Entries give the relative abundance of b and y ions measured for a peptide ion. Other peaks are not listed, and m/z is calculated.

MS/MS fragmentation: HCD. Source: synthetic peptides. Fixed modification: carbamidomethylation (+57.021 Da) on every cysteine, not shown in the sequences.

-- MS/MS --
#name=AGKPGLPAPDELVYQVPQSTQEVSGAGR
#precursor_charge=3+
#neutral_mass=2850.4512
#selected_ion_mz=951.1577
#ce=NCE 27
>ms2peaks
	1635.874/1136 (b16)
	1606.782/231 (y15)
	1536.806/303 (b15)
	1443.719/271 (y14)
	1408.747/451 (b14)
	1315.660/945 (y13)
	1298.156/102 (y25^2)
	1245.684/989 (b13)
	1216.592/9999 (y12)
	1146.615/457 (b12)
	1119.539/355 (y11)
	1033.531/198 (b11)
	991.480/956 (y10)
	904.448/521 (y9)
	818.441/794 (b16^2)
	803.895/99 (y15^2)
	803.401/397 (y8)
	768.906/1034 (b15^2)
	722.363/533 (y14^2)
	704.877/253 (b14^2)
	692.409/384 (b8)
	675.342/324 (y7)
	658.334/835 (y13^2)
	621.372/89 (b7)
	608.799/5541 (y12^2)
	573.811/128 (b12^2)
	560.273/86 (y11^2)
	546.299/377 (y6)
	524.319/984 (b6)
	447.231/649 (y5)
	360.199/283 (y4)
	303.178/81 (y3)
	257.161/318 (b3)
	232.140/269 (y2)
	175.119/125 (y1)

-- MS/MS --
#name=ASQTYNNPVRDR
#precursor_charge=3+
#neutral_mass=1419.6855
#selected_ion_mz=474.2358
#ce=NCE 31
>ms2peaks
	675.331/2213 (y11^2)
	642.368/421 (y5)
	631.815/3684 (y10^2)
	623.794/1842 (b11^2)
	567.786/9999 (y9^2)
	545.315/207 (y4)
	517.262/3945 (y8^2)
	435.731/2355 (y7^2)
	378.709/776 (y6^2)
	321.688/1127 (y5^2)
	290.146/142 (y2)
	175.119/2666 (y1)
	159.076/1241 (b2)

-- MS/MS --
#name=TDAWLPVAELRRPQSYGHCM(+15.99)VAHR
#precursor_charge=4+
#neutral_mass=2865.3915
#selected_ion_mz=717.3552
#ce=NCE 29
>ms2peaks
	1119.547/382 (b19^2)
	1039.532/1014 (b18^2)
	942.465/727 (y15^2)
	922.455/2176 (y23^3)
	898.101/384 (b23^3)
	884.113/6616 (y22^3)
	860.434/4721 (y21^3)
	798.407/5742 (y20^3)
	789.349/555 (y6)
	760.713/9999 (y19^3)
	746.701/437 (b19^3)
	728.362/480 (y18^3)
	684.335/409 (b6)
	629.319/660 (y5)
	628.646/744 (y15^3)
	587.282/958 (b5)
	545.298/1096 (b14^3)
	482.283/839 (y4)
	474.198/1736 (b4)
	395.178/1352 (y6^2)
	383.215/799 (y3)
	288.119/3896 (b3)
	217.082/8359 (b2)
	175.119/2378 (y1)

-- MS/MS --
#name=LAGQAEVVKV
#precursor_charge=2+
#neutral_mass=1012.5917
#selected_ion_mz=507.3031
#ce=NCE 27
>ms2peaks
	900.515/4658 (y9)
	829.478/9999 (y8)
	772.456/438 (y7)
	768.425/451 (b8)
	669.357/600 (b7)
	644.398/2597 (y6)
	573.361/1012 (y5)
	570.288/324 (b6)
	450.761/159 (y9^2)
	448.764/318 (b9^2)
	444.318/572 (y4)
	441.246/188 (b5)
	370.208/555 (b4)
	345.250/588 (y3)
	246.181/3278 (y2)
	242.150/675 (b3)
	185.128/4550 (b2)
	118.086/367 (y1)

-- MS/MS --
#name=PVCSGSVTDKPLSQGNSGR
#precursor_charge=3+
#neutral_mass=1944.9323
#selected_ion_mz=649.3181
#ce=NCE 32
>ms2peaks
	1589.788/71 (y16)
	1502.756/102 (y15)
	1445.734/58 (y14)
	1358.702/125 (y13)
	1259.634/992 (y12)
	1241.620/92 (b12)
	1158.586/645 (y11)
	1043.559/1026 (y10)
	1031.483/265 (b10)
	924.947/1867 (y18^2)
	915.464/9999 (y9)
	903.388/929 (b9)
	875.413/8725 (y17^2)
	857.907/235 (b17^2)
	818.411/1255 (y8)
	795.398/3745 (y16^2)
	788.361/281 (b8)
	751.882/1863 (y15^2)
	723.371/765 (y14^2)
	705.327/3403 (y7)
	687.313/581 (b7)
	679.855/641 (y13^2)
	630.321/1289 (y12^2)
	621.313/185 (b12^2)
	618.295/1214 (y6)
	588.245/640 (b6)
	579.797/360 (y11^2)
	564.771/183 (b11^2)
	522.283/1755 (y10^2)
	501.213/319 (b5)
	490.237/1786 (y5)
	458.236/2749 (y9^2)
	444.191/545 (b4)
	433.215/235 (y4)
	357.159/2646 (b3)
	319.172/212 (y3)
	309.651/46 (y6^2)
	232.140/175 (y2)
	197.128/4709 (b2)
	175.119/315 (y1)

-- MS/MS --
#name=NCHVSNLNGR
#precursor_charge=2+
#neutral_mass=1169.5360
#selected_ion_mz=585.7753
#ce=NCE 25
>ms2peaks
	939.410/460 (b8)
	896.470/4465 (y8)
	825.367/532 (b7)
	759.411/4419 (y7)
	660.342/7016 (y6)
	598.240/410 (b5)
	573.310/829 (y5)
	528.754/2995 (y9^2)
	511.208/2798 (b4)
	448.738/9999 (y8^2)
	412.140/2556 (b3)
	346.183/509 (y3)
	275.081/1836 (b2)
	175.119/621 (y1)

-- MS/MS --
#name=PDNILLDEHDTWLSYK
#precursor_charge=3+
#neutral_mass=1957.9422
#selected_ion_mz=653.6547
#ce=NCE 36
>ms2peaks
	1406.659/1282 (y11)
	1293.575/2040 (y10)
	1178.548/1089 (y9)
	1049.505/1565 (y8)
	931.452/460 (y15^2)
	912.446/4470 (y7)
	797.419/3174 (y6)
	760.375/1164 (y12^2)
	703.833/1471 (y11^2)
	696.372/1661 (y5)
	647.291/1212 (y10^2)
	632.296/465 (b11^2)
	589.777/442 (y9^2)
	581.772/402 (b10^2)
	553.298/1226 (b5)
	510.292/1887 (y4)
	440.214/3137 (b4)
	397.208/6435 (y3)
	327.130/9999 (b3)
	310.176/4213 (y2)
	213.087/6923 (b2)
	147.113/6352 (y1)

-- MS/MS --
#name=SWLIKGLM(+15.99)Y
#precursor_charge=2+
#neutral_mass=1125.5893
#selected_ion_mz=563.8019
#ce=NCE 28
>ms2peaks
	945.523/922 (b8)
	853.485/9999 (y7)
	798.487/662 (b7)
	740.401/4570 (y6)
	685.403/182 (b6)
	627.317/2439 (y5)
	520.286/105 (y8^2)
	500.287/317 (b4)
	499.222/338 (y4)
	473.265/166 (b8^2)
	442.201/120 (y3)
	427.246/102 (y7^2)
	387.203/2007 (b3)
	329.117/858 (y2)
	274.119/8402 (b2)
	182.081/1601 (y1)

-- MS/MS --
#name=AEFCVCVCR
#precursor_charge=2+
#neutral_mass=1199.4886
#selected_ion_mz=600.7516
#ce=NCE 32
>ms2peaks
	1000.416/7187 (y7)
	853.348/9311 (y6)
	693.317/9999 (y5)
	594.249/9926 (y4)
	500.712/1400 (y7^2)
	434.218/2780 (y3)
	427.177/1629 (y6^2)
	348.155/1269 (b3)
	335.150/2842 (y2)
	201.087/5620 (b2)
	175.119/4450 (y1)